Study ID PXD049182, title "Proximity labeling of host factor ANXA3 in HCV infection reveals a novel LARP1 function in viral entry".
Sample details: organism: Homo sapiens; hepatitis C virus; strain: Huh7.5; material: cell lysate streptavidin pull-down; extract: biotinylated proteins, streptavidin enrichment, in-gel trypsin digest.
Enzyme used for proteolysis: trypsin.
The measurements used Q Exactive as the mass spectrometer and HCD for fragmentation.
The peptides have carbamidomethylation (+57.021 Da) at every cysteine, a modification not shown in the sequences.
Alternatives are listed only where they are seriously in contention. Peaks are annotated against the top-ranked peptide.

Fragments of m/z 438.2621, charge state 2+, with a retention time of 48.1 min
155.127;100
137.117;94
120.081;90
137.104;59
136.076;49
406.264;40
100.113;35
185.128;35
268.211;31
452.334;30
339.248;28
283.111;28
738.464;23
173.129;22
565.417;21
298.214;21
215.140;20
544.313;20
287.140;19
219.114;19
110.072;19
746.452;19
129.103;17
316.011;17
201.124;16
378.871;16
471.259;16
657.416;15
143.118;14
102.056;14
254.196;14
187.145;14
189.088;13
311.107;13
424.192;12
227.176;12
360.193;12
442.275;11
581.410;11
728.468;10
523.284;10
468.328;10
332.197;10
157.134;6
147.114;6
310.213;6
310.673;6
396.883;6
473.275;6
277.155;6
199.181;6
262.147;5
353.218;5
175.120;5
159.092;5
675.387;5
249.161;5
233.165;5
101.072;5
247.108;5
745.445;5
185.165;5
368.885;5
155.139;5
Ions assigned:
155.127	y1 +K[Label:13C(6)15N(2)]
268.211	y2 +L
339.248	y3 +A
452.334	y4 +L
565.417	y5 +L
311.107	b2 +M[Oxidation]Y
424.192	b3 +L
137.117	y1-18
247.108	b2-64
360.193	b3-64
473.275	b4-64
544.313	b5-64
283.111	a2
406.264	precursor-64(2+)
298.214	LLA internal
136.076	Y immonium
Suggested sequence: M[Oxidation]YLLALK[Label:13C(6)15N(2)]
Certainty: 0.99
Other possibilities: none in contention
Modified residues: oxidation on M1 and a heavy SILAC label on K7 | Molecular formula: C35[13C]6H70N6[15N]2O10S | Matched intensity: 42% | Bonds covered: 5 of 6 | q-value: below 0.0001 | Protein match: Microsomal triglyceride transfer protein large subunit (MTTP, P55157)